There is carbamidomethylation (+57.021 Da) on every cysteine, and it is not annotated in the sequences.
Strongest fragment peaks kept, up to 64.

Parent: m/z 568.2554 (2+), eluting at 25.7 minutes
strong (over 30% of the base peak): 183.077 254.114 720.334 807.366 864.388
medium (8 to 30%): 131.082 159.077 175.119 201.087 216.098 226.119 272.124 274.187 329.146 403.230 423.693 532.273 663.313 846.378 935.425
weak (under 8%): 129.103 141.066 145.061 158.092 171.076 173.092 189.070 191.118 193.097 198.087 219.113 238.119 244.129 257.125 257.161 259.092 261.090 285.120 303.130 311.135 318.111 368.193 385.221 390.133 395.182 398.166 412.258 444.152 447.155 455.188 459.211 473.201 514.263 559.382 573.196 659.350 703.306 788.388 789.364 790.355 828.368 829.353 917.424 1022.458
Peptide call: [+42.0106]-ASAGSGMEEVR, probability 99%
Molecular formula: C44H74N14O19S; Calculated mass: 1134.4975 Da; Backbone bonds with an ion: 10 of 10; From protein: Transmembrane protein 47 (TMEM47, Q9BQJ4); Location: 2-12
Ion assignments:
  131.082 internal-SA-CO
  141.066 internal-SA-H2O
  145.061 internal-GS
  158.092 y1-NH3
  159.077 internal-SA
  173.092 a2
  175.119 y1
  183.077 b2-H2O
  189.070 internal-GM
  198.087 internal-SAG-H2O
  201.087 b2
  216.098 internal-SAG
  244.129 a3
  254.114 b3-H2O
  257.161 y2-NH3
  259.092 internal-EE
  261.090 internal-ME
  272.124 b3
  274.187 y2
  303.130 internal-SAGS
  311.135 b4-H2O
  318.111 internal-GME
  329.146 b4
  385.221 y3-H2O
  390.133 internal-MEE
  395.182 y7-H2O^2+
  398.166 b5-H2O
  403.230 y3
  423.693 y8-H2O^2+
  447.155 internal-GMEE
  455.188 b6-H2O
  459.211 y9-H2O^2+
  473.201 b6
  514.263 y4-H2O
  532.273 y4
  663.313 y5
  703.306 y6-NH3
  720.334 y6
  807.366 y7
  846.378 y8-H2O
  864.388 y8
  935.425 y9
  1022.458 y10

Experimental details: Species: Homo sapiens. The sample: material: lens fiber cells; extract: urea-insoluble fraction. Digestion: trypsin. MS/MS on Q Exactive, fragmentation by HCD.